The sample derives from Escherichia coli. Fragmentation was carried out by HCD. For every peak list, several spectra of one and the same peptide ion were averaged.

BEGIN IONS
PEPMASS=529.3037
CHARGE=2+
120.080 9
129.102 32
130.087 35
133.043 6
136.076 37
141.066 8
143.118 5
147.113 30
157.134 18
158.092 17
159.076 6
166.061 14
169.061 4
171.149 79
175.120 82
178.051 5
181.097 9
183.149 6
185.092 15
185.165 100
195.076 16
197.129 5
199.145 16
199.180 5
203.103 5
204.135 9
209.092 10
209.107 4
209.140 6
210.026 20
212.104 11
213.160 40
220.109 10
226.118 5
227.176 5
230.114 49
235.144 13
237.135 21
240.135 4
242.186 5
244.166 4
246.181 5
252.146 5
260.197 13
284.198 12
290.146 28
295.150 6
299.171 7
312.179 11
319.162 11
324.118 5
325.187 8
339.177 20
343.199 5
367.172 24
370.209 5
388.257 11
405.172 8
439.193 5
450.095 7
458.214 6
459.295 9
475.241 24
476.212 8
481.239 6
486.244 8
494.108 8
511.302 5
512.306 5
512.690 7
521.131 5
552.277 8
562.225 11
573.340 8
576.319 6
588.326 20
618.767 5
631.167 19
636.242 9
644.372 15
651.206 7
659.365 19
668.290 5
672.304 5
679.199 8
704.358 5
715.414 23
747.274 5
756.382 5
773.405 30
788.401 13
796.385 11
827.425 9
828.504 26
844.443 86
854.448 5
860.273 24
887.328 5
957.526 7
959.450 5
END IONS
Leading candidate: TQLAANAGALK
Match confidence: very high, 99%
Close rivals: none
Calculated monoisotopic mass: 1056.5928 Da
Bonds covered: 8 of 10
Protein match: PTS system galactitol-specific EIIC component (gatC, P69831)
Species: Escherichia coli
Peak identities: y1-H2O = 129.102, y1-NH3 = 130.087, y1 = 147.113, b2-H2O = 212.104, b2 = 230.114, y2-H2O = 242.186, y2 = 260.197, b3-H2O = 325.187, b3 = 343.199, y4 = 388.257, y5 = 459.295, y6 = 573.340, y7 = 644.372, y8 = 715.414, y9 = 828.504